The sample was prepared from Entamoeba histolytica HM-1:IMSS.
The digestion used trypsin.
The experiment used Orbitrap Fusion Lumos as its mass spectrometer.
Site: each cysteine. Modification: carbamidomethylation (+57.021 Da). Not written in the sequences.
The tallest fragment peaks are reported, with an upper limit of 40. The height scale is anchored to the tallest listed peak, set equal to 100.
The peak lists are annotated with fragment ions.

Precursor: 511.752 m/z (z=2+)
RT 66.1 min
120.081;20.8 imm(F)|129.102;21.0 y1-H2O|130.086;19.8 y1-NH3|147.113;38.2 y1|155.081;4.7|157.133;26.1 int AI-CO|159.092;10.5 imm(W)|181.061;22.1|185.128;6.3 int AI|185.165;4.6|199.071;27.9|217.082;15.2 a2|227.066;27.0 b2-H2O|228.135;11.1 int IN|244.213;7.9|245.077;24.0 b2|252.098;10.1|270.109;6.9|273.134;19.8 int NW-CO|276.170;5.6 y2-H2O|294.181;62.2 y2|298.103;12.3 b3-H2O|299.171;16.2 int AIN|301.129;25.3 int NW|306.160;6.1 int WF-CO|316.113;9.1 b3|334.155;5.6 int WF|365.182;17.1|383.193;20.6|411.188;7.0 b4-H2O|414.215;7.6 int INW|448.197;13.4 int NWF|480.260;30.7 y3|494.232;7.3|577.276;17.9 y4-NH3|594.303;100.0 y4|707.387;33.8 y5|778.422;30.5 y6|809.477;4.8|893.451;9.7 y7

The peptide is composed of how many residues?
8 residues in total.

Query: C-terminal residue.
K (lysine).

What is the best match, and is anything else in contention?
1. EDAINWFK [0.99]

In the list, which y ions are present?
y1, y2, y3, y4, y5, y6 and y7.

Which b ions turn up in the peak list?
b2 and b3.

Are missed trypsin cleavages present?
None present.